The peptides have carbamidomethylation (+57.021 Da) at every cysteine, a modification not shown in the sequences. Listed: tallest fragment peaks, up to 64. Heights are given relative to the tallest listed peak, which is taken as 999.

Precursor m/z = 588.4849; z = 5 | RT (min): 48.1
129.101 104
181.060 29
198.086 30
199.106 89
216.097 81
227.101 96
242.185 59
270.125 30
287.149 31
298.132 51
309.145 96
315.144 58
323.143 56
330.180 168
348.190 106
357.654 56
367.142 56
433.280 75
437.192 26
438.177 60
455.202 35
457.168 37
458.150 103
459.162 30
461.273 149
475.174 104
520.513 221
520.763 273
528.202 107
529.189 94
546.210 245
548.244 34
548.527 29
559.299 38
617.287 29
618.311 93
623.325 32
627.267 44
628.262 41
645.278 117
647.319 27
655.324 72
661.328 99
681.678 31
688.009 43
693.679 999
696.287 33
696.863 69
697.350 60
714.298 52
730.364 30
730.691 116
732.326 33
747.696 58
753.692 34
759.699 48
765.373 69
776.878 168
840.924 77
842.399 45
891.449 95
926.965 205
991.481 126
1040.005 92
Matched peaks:
mz,ion
198.086,internal SQ-H2O
199.106,internal PE-CO
216.097,internal SQ
227.101,internal PE
287.149,a2
315.144,b2
457.168,b3-H2O
458.150,b3-NH3
475.174,b3
528.202,b4-H2O
529.189,b4-NH3
546.210,b4
559.299,y8^2+
618.311,y14^3+
623.325,y9^2+
627.267,b5-H2O
628.262,b5-NH3
645.278,b5
661.328,y15^3+
693.679,y16^3+
696.863,y10^2+
714.298,b6-H2O
765.373,y18^3+
776.878,y11^2+
840.924,y12^2+
891.449,y13^2+
926.965,y14^2+
991.481,y15^2+
1040.005,y16^2+
Best match: QWCAVSQPEATKCFQWQRNMRKV
Probability: 99%
Other contenders: -
Elemental formula: C127H196N40O35S3
Error: -2.3 ppm
Explained intensity: 59%
Bond coverage: 13 of 22
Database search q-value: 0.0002
Protein: Lactotransferrin (LTF, P02788)
Residues: 26-48
Residues the ladder does not order: Q1-W2, S6-Q7, W16-V23

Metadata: The sample derives from Homo sapiens. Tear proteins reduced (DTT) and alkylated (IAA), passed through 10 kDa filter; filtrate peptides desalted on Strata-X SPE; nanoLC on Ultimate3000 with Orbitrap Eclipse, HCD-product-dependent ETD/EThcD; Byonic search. Experimental condition: material: tear fluid; extract: endogenous peptides (10 kDa filtrate). A protease was not used on the sample before the peptides were measured. The measurements used Orbitrap Eclipse as the mass spectrometer and HCD for fragmentation.